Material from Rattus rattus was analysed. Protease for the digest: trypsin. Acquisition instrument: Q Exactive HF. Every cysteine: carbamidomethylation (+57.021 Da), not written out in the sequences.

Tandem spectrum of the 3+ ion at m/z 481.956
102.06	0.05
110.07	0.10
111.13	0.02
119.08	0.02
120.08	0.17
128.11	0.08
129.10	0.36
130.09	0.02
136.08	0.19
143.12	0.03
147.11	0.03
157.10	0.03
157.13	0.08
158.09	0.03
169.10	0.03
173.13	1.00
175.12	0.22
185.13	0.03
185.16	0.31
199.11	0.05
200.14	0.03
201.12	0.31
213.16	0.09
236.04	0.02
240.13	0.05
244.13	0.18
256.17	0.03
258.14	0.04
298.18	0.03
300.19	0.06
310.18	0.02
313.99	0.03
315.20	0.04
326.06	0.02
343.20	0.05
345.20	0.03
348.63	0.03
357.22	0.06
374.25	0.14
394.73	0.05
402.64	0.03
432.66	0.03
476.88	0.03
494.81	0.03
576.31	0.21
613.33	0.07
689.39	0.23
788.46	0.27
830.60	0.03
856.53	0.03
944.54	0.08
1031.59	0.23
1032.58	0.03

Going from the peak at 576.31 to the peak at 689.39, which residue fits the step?
The two peaks differ by 113.08; this matches leucine or isoleucine (L/I), residue mass 113.08.

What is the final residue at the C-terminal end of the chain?
R, arginine.

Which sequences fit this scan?
SIVISGVVLSDAKR (almost certain, 99%)

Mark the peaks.
int GV-CO at 129.10; int GV at 157.10; y1-NH3 at 158.09; a2 at 173.13; y1 at 175.12; int IV-CO at 185.16; int AK at 200.14; b2 at 201.12; int IV at 213.16; int ISG-H2O at 240.13; int SGV at 244.13; int GVV at 256.17; int ISG at 258.14; b3 at 300.19; int SGVV at 343.20; y6^2 at 345.20; int VISG at 357.22; y3 at 374.25; y7^2 at 394.73; y5 at 576.31; y6 at 689.39; y7 at 788.46; y9 at 944.54; y10 at 1031.59

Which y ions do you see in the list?
y1, y3, y5, y6, y7, y9 and y10.

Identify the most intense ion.
The m/z 173.13 peak is a2, meaning the first 2 residues (SI), charge 1+, minus CO.